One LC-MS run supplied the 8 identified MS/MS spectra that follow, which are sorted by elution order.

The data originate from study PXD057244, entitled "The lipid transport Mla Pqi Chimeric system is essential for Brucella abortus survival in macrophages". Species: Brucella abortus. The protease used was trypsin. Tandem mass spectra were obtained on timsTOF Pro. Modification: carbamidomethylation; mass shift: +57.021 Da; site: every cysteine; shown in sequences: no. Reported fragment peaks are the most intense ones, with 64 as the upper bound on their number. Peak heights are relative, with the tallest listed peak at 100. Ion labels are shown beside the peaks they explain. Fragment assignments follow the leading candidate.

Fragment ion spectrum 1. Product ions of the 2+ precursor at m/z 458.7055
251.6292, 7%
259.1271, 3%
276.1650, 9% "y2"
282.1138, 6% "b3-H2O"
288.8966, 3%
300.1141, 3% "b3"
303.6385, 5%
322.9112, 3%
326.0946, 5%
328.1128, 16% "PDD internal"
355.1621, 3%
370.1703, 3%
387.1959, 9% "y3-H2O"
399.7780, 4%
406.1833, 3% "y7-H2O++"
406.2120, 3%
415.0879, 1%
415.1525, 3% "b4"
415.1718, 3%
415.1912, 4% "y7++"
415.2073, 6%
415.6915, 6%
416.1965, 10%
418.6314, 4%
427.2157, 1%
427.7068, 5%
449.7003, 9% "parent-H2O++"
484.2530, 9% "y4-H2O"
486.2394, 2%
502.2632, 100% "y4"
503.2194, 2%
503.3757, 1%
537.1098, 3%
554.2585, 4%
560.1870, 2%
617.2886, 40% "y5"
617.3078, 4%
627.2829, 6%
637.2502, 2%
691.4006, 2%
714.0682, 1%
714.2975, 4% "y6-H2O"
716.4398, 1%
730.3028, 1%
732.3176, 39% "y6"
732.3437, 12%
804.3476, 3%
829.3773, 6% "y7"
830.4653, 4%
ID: SPDDPETR
Confidence in the match: 99%
Formula: C36H57N11O17; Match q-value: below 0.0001

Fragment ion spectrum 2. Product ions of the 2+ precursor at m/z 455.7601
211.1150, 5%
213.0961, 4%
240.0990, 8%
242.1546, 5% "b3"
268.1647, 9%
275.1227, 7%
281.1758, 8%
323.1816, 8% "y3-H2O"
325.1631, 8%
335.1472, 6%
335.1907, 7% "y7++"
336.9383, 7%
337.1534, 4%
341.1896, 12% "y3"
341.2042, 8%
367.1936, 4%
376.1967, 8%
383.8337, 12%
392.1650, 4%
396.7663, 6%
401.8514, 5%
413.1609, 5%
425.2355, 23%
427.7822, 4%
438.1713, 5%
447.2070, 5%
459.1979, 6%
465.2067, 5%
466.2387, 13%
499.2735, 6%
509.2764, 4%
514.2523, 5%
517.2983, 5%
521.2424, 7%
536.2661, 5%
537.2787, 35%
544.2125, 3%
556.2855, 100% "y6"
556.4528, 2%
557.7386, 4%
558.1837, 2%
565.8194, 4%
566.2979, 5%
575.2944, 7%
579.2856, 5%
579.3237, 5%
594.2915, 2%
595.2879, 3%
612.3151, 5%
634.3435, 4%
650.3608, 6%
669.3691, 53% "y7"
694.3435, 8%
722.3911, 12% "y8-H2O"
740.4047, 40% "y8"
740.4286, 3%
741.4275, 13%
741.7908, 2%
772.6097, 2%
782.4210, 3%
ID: AVAIGGTHGK
Confidence in the match: 90%
Formula: C39H67N13O12; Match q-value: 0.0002

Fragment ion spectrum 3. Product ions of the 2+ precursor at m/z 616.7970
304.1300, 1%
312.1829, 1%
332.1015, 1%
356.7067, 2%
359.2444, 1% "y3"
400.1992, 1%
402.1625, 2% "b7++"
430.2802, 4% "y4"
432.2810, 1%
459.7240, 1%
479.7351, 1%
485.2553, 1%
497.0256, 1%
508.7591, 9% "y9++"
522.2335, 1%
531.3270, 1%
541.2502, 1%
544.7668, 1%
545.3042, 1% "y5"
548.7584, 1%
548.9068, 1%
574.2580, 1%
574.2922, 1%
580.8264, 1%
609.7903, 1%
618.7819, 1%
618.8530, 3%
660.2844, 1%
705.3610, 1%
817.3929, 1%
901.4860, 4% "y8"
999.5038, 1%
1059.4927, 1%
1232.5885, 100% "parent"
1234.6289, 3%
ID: TDDAERDALAR
Confidence in the match: 90%
Formula: C48H81N17O21; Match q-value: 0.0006

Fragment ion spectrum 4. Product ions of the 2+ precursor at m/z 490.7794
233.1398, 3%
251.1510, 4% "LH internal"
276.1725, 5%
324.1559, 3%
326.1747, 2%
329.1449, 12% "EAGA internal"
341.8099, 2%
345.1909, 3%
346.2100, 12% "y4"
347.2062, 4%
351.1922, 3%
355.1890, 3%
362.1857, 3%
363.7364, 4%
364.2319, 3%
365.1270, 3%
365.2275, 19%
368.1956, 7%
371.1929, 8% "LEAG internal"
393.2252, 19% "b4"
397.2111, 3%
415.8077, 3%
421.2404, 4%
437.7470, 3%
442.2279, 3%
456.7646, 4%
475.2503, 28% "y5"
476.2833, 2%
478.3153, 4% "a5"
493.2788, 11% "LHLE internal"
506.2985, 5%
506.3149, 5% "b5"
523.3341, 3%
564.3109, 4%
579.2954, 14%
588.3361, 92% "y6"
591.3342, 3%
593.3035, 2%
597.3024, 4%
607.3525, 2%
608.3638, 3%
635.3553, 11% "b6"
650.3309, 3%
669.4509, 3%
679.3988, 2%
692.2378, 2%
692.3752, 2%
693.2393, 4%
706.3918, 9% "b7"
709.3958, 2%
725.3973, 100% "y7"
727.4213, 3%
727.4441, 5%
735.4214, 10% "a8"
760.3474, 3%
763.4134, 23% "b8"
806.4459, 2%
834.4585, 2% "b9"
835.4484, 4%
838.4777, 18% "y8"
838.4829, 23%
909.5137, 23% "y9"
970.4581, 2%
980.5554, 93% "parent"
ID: AALHLEAGAK
Confidence in the match: 99%
Formula: C43H73N13O13; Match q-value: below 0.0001

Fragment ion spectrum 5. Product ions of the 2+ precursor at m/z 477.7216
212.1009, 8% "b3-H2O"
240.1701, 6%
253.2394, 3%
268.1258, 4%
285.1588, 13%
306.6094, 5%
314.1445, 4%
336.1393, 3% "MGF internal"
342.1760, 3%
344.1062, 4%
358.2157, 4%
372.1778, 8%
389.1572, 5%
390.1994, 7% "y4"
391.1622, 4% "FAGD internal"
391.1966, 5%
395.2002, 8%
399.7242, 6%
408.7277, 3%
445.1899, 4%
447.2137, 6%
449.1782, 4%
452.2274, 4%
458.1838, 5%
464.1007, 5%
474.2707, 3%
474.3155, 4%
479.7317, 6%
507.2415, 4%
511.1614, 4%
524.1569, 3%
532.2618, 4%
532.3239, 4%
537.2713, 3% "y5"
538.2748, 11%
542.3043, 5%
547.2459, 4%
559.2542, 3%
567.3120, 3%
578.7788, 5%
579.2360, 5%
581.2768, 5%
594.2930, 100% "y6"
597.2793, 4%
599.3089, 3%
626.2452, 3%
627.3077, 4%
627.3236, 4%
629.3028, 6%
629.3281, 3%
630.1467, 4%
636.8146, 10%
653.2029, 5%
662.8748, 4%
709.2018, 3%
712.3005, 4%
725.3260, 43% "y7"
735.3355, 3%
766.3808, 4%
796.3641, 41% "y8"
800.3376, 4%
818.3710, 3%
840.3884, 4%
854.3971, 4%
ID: GTAMGFAGDK
Confidence in the match: 99%
Formula: C40H63N11O14S; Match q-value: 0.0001

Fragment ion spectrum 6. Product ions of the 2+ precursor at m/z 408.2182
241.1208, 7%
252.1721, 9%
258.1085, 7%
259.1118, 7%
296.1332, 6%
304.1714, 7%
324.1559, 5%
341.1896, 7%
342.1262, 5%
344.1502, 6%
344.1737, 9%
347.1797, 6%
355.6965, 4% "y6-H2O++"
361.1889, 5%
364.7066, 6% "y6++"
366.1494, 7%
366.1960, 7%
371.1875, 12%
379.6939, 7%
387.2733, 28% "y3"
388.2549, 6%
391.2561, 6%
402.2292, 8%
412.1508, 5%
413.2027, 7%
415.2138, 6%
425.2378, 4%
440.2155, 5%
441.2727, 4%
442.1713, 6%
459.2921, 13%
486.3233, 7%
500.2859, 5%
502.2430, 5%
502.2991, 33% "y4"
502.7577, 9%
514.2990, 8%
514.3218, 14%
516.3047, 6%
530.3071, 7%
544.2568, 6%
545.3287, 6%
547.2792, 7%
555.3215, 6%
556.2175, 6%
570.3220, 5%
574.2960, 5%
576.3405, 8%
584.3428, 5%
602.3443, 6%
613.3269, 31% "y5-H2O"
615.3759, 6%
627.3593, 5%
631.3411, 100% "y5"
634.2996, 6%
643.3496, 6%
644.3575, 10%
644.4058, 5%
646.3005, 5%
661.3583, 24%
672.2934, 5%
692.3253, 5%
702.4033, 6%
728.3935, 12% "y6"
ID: SPEDVLR
Confidence in the match: 95%
Formula: C34H58N10O13; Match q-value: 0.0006

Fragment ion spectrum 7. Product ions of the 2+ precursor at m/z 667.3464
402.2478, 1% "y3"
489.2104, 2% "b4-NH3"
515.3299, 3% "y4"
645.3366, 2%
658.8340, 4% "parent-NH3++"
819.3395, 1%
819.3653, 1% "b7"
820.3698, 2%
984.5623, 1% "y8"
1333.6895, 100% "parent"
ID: YGERPTDILNR
Confidence in the match: 90%
Formula: C57H92N18O19; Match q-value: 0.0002

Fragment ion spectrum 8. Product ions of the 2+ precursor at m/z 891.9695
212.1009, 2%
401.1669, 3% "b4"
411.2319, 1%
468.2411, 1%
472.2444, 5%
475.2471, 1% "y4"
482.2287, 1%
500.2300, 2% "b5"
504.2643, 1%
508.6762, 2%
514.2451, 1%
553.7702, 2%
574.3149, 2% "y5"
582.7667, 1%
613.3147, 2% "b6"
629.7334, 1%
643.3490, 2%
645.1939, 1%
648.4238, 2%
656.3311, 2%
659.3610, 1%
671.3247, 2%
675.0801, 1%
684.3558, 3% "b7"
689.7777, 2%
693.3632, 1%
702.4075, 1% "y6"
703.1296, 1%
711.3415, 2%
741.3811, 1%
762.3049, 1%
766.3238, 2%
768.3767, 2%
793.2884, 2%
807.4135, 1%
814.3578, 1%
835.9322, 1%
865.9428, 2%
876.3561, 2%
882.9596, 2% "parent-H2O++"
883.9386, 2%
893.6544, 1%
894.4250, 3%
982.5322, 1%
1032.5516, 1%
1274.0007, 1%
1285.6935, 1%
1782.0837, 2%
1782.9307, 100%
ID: AVDDVIAANPDKVEQAK
Confidence in the match: 90%
Formula: C76H127N21O28; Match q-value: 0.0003